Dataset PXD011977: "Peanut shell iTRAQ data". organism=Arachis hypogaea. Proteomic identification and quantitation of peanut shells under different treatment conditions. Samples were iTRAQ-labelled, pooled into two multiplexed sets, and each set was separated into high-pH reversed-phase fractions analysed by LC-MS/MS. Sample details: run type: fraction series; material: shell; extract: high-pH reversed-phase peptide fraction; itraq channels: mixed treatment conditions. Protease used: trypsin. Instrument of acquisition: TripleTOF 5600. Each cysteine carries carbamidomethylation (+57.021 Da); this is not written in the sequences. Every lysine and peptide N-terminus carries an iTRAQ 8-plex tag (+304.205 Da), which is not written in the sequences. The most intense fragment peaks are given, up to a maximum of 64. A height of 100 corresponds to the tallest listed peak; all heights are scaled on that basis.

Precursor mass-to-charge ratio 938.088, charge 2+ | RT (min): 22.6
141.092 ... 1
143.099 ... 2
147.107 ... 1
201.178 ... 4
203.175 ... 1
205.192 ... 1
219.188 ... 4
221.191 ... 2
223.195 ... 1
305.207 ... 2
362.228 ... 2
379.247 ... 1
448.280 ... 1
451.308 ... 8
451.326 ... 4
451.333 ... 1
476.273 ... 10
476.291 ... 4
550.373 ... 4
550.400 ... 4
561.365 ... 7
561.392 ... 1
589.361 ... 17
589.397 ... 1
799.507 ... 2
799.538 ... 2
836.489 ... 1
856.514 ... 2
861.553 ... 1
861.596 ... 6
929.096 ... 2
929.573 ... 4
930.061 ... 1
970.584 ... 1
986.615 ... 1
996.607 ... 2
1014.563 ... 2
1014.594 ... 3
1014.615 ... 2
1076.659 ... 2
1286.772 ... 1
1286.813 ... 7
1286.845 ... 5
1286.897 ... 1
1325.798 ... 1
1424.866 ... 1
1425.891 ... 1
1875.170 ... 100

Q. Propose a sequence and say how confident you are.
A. GNLPLGGTPTIVK
P(correct): 0.99

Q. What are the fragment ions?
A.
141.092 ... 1 unassigned
143.099 ... 2 unassigned
147.107 ... 1 unassigned
201.178 ... 4 unassigned
203.175 ... 1 unassigned
205.192 ... 1 unassigned
219.188 ... 4 unassigned
221.191 ... 2 unassigned
223.195 ... 1 unassigned
305.207 ... 2 unassigned
362.228 ... 2 b1
379.247 ... 1 unassigned
448.280 ... 1 a2
451.308 ... 8 unassigned
451.326 ... 4 y1
451.333 ... 1 unassigned
476.273 ... 10 b2
476.291 ... 4 unassigned
550.373 ... 4 unassigned
550.400 ... 4 y2
561.365 ... 7 a3
561.392 ... 1 unassigned
589.361 ... 17 b3
589.397 ... 1 unassigned
799.507 ... 2 b5
799.538 ... 2 unassigned
836.489 ... 1 unassigned
856.514 ... 2 b6
861.553 ... 1 unassigned
861.596 ... 6 unassigned
929.096 ... 2 parent-H2O^2
929.573 ... 4 parent-NH3^2
930.061 ... 1 unassigned
970.584 ... 1 unassigned
986.615 ... 1 unassigned
996.607 ... 2 unassigned
1014.563 ... 2 unassigned
1014.594 ... 3 b8
1014.615 ... 2 unassigned
1076.659 ... 2 y8
1286.772 ... 1 unassigned
1286.813 ... 7 y10
1286.845 ... 5 unassigned
1286.897 ... 1 unassigned
1325.798 ... 1 b11
1424.866 ... 1 b12
1425.891 ... 1 unassigned
1875.170 ... 100 parent

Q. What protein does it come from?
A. protein disulfide-isomerase (Ahy_B07g088217, A0A444YDZ8), residues 403 to 415 (not unique: other genes encoding it, 1).

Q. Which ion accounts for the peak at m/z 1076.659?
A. Identity of m/z 1076.659: y8 - the last 8 residues (GGTPTIVK), charge 1+.